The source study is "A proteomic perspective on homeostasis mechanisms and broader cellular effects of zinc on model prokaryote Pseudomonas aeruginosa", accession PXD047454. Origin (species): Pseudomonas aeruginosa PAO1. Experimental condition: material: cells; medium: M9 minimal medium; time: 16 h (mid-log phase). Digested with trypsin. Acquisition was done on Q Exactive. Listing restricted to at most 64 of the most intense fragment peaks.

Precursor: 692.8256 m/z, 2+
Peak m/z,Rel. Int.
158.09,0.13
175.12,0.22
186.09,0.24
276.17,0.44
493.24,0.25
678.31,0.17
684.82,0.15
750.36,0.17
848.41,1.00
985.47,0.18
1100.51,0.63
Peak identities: [(175.12, "y(1) +R"), (276.17, "y(2) +T"), (678.31, "y(6)"), (848.41, "y(8) +GI"), (985.47, "y(9) +H"), (493.24, "y(9)^2"), (1100.51, "y(10) +D"), (186.09, "b(2) +NA"), (158.09, "a(2)")]
Best candidate: NAVDHGIESGETR
Assignment confidence: 0.99
Other candidates: none
PTMs: none; Molecular formula: C55H89N19O23; Calculated mass: 1383.6379 Da; Precursor mass error: -0.9 ppm; Share of listed intensity explained: 91%; Species: Pseudomonas aeruginosa; Residues whose order the peaks leave open: N1-A2, G6-I7, E8-E11